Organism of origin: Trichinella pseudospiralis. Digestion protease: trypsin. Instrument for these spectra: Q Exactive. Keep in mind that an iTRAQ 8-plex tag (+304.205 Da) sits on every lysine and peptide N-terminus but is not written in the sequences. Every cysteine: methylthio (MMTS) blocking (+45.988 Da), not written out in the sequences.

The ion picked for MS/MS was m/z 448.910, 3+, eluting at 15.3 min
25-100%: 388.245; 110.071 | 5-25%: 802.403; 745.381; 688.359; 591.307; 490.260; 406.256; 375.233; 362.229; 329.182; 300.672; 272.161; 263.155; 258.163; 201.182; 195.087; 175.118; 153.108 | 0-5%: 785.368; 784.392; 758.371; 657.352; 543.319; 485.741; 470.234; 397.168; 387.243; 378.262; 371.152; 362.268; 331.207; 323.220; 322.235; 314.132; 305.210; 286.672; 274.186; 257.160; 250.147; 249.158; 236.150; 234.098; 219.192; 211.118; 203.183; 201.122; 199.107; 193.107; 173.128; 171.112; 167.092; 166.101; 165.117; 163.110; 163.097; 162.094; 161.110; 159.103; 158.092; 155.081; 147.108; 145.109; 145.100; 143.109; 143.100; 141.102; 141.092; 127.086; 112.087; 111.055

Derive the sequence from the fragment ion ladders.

With m/z 448.910 and charge 3+, the precursor has a neutral mass of 1343.708 Da.

y series, reading in from the C-terminus, initial value water plus a proton (19.018):
y1 175.118: +156.100 = R
y2 274.186: +99.068 = V
y3 375.233: +101.047 = T
y4 490.260: +115.027 = D
y5 591.307: +101.047 = T
y6 688.359: +97.052 = P
y7 745.381: +57.022 = G
y8 802.403: +57.022 = G
Interval from the last y ion to the full peptide (MH+): 542.31 = a gap, perhaps H + T, after taking off the terminal +304.21

From a start of one proton (1.007), the b ions read from the N-terminal end:
b1 406.256: +405.249 = T with the terminal +304.21
b2 543.319: +137.063 = H
b(n) 657.352: +114.033 = perhaps N, or G + G

The sequence assigned to this spectrum is THGGPTDTVR, and its computed mass is 1343.710 Da.

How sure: 99%
What each peak is: 110.071 imm H, 112.087 imm R-NH3, 127.086 int GP-CO, 155.081 int GP, 158.092 y1-NH3, 167.092 int HG-CO, 171.112 int PT-CO, 173.128 int TV-CO, 175.118 y1, 195.087 int HG, 199.107 int PT, 201.122 int TV, 257.160 y2-NH3, 263.155 b2-H2O++, 272.161 b2++, 274.186 y2, 300.672 b3++, 305.210 intact tag, 314.132 int PTD, 329.182 b4++, 371.152 int GPTD, 375.233 y3, 378.262 a1, 406.256 b1, 470.234 y9++, 485.741 b7++, 490.260 y4, 543.319 b2, 591.307 y5, 657.352 b4, 688.359 y6, 745.381 y7, 784.392 y8-H2O, 785.368 y8-NH3, 802.403 y8